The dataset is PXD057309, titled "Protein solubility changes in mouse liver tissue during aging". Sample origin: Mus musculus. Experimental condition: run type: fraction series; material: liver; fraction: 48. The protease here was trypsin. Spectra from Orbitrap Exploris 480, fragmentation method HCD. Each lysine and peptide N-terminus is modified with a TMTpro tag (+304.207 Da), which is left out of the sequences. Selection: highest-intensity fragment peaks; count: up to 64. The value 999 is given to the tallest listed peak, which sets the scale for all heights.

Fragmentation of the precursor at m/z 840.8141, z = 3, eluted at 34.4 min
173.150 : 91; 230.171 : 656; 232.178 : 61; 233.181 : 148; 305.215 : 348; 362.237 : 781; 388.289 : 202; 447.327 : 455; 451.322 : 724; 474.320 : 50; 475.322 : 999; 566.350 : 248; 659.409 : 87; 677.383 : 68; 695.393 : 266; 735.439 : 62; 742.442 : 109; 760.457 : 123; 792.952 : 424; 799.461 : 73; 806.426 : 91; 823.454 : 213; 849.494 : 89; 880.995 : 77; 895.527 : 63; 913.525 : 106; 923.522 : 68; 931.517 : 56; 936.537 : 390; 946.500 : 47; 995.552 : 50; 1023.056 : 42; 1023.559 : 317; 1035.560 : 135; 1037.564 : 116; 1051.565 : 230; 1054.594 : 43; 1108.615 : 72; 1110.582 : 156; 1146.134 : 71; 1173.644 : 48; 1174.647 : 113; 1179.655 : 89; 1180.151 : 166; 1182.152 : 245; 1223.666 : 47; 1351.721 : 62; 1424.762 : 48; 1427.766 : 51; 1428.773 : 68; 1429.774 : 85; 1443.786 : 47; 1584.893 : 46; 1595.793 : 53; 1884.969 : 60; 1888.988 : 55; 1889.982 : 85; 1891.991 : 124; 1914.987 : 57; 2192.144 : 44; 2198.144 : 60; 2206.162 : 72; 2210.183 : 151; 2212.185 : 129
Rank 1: GLPSTYNKDLQEDK, probability 0.99
Chemical formula: C93[13C]21H185N21[15N]6O35
Calculated monoisotopic mass: 2519.4053 Da
Matched intensity: 65%
Cleavages seen: 12 of 13
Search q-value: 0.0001
Neutral mass: 2519.420 Da
Residues the ladder does not order: P3-S4
Explained peaks: 451.322: y1, 566.350: y2, 695.393: y3, 823.454: y4, 936.537: y5, 1051.565: y6, 742.442: y7(2+), 799.461: y8(2+), 880.995: y9(2+), 931.517: y10(2+), 1023.559: y12(2+), 362.237: b1, 475.322: b2, 659.409: b4, 760.457: b5, 923.522: b6, 1037.564: b7, 735.439: b8(2+), 1584.893: b9, 792.952: b9(2+), 849.494: b10(2+), 913.525: b11(2+), 1035.560: b13(2+), 677.383: y3-H2O, 806.426: y4-NH3, 447.327: a2, 895.527: a6, 995.552: internal-PSTYNK, 305.215: intact tag